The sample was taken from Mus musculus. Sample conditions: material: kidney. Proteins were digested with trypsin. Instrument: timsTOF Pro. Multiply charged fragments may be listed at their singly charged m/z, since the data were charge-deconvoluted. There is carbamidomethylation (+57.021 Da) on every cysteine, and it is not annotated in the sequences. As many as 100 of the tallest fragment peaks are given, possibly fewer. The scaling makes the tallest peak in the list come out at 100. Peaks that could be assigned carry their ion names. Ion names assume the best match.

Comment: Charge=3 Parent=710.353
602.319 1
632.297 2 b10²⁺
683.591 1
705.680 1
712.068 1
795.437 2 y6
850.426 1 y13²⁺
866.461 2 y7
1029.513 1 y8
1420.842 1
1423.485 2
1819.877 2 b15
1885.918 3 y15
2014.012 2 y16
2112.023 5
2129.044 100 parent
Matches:
- DKADFCIIHYAGK(+86.04)VDYK: 35%
Precursor neutral mass: 2128.037 Da